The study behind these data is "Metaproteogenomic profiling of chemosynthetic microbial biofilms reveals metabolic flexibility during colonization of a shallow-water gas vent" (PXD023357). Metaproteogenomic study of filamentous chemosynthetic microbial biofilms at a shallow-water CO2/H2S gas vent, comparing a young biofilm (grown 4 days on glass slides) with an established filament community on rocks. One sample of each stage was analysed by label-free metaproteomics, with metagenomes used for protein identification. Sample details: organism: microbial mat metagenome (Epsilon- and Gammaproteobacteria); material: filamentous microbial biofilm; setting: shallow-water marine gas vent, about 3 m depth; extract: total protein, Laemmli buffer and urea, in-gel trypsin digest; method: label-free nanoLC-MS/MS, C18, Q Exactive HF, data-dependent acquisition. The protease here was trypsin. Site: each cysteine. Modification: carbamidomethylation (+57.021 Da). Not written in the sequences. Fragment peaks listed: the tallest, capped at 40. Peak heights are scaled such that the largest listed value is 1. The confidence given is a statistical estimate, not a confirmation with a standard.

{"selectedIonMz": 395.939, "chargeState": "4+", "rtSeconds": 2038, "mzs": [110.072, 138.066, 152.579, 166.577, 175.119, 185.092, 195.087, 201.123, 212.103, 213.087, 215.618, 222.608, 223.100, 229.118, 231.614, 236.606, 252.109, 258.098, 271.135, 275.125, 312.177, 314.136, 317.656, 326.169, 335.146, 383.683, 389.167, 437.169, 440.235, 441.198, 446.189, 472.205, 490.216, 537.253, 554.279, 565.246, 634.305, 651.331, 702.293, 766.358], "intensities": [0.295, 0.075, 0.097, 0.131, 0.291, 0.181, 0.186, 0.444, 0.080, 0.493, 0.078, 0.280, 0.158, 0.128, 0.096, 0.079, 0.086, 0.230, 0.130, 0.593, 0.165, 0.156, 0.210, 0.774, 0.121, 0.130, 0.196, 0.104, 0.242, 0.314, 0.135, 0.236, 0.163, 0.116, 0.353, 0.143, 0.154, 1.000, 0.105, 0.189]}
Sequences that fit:
1. HHGGTPDIDPNQHR [99%]
Modified residues: none
Chemical formula: C65H97N25O22
Share of listed intensity explained: 83%
Residues whose order the peaks leave open: P6-D7
Labelled peaks: 651.33 -> y5 | 326.17 -> y5^2 | 275.13 -> b2 | 213.09 -> int PD | 201.12 -> int DI-CO | 554.28 -> y4 | 441.20 -> int PDID | 110.07 -> Imm-H | 175.12 -> y1 | 440.24 -> y3 | 472.21 -> b5-H2O | 317.66 -> y5-NH3^2 | 389.17 -> b4 | 766.36 -> y6 | 195.09 -> b4^2 | 185.09 -> int PD-CO | 312.18 -> y2 | 490.22 -> b5 | 314.14 -> b3-H2O | 634.31 -> y5-NH3 | 166.58 -> b3^2 | 383.68 -> y6^2 | 229.12 -> int DI | 537.25 -> y4-NH3 | 702.29 -> b7 | 252.11 -> int HGG | 212.10 -> int PN | 236.61 -> b5-H2O^2 | 138.07 -> b2^2